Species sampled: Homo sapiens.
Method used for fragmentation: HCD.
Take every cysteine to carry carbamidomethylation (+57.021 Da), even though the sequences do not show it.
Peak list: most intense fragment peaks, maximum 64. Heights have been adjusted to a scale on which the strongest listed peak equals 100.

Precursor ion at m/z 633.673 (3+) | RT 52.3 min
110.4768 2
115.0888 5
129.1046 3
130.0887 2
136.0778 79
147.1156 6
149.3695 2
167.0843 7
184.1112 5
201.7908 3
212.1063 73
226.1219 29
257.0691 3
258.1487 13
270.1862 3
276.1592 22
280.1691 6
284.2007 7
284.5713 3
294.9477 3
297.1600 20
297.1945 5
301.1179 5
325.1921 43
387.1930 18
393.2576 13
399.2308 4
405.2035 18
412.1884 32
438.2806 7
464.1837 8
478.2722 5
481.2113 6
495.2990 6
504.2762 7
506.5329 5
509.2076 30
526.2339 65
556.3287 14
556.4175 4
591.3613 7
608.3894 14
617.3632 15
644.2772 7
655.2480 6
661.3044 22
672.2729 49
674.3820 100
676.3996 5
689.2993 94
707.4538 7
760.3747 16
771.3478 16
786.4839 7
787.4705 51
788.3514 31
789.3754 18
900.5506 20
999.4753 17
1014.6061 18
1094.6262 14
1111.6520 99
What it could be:
1. PQADNYVPNLLGLVEEK	0.99
Modified residues: none
Formula: C85H135N21O28
Cleavages seen: 15 of 16
Protein: Outer dynein arm-docking complex subunit 3 (ODAD3, A5D8V7)
Interpreted peaks:
110.4768 2 unknown
115.0888 5 unknown
129.1046 3 y1-H2O
130.0887 2 y1-NH3
136.0778 79 Y immonium
147.1156 6 y1
149.3695 2 unknown
167.0843 7 unknown
184.1112 5 int. PN-CO
201.7908 3 unknown
212.1063 73 int. PN
226.1219 29 b2
257.0691 3 unknown
258.1487 13 y2-H2O
270.1862 3 int. GLV
276.1592 22 y2
280.1691 6 unknown
284.2007 7 int. LLG
284.5713 3 unknown
294.9477 3 unknown
297.1600 20 b3
297.1945 5 unknown
301.1179 5 int. ADN
325.1921 43 int. PNL
387.1930 18 y3-H2O
393.2576 13 unknown
399.2308 4 int. GLVE
405.2035 18 y3
412.1884 32 b4
438.2806 7 int. PNLL
464.1837 8 int. ADNY
478.2722 5 unknown
481.2113 6 unknown
495.2990 6 int. PNLLG
504.2762 7 y4
506.5329 5 unknown
509.2076 30 b5-NH3
526.2339 65 b5
556.3287 14 y10^2
556.4175 4 unknown
591.3613 7 unknown
608.3894 14 int. PNLLGL
617.3632 15 y5
644.2772 7 unknown
655.2480 6 unknown
661.3044 22 a6
672.2729 49 b6-NH3
674.3820 100 y6
676.3996 5 unknown
689.2993 94 b6
707.4538 7 unknown
760.3747 16 unknown
771.3478 16 b7-NH3
786.4839 7 unknown
787.4705 51 y7
788.3514 31 unknown
789.3754 18 unknown
900.5506 20 y8
999.4753 17 b9
1014.6061 18 y9
1094.6262 14 y10-NH3
1111.6520 99 y10